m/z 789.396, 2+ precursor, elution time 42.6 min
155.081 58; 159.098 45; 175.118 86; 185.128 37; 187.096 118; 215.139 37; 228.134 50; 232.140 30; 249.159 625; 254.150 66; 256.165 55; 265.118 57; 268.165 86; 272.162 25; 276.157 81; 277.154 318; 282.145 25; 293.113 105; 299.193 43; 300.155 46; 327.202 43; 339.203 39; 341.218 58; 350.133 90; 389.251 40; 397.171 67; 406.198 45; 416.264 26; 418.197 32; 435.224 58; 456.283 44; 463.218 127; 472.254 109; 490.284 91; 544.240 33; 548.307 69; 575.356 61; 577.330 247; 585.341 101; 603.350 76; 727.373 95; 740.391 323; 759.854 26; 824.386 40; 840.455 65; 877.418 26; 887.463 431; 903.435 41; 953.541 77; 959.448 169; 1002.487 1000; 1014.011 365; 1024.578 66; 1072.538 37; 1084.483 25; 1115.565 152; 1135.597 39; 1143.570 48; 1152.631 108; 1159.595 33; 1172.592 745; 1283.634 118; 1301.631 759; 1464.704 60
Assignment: LYEGIDFYSTITR [firm, 99%]
PTMs: none
Calculated mass: 1576.7773 Da
Cleavages seen: 10 of 12
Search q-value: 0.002
Cleavage: one end was not made by the enzyme
Explained peaks:
* 175.118 = y1 +R
* 389.251 = y3 +IT
* 577.330 = y5 +ST
* 740.391 = y6 +Y
* 887.463 = y7 +F
* 1002.487 = y8 +D
* 1115.565 = y9 +I
* 1172.592 = y10 +G
* 1301.631 = y11 +E
* 1464.704 = y12 +Y
* 277.154 = b2 +LY
* 406.198 = b3 +E
* 463.218 = b4 +G
* 435.224 = y7-18^2
* 1283.634 = y11-18
* 249.159 = a2
* 215.139 = internal TI
* 265.118 = internal YE-28
* 282.145 = internal EGI-18
* 293.113 = internal YE
* 300.155 = internal EGI
* 350.133 = internal YEG

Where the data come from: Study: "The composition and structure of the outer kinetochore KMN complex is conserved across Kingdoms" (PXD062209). Organism: Arabidopsis thaliana. Conditions of this sample: material: cell suspension culture; extract: GSrhino affinity purification, on-bead digest. Enzyme: trypsin. The mass spectrometer was Q Exactive.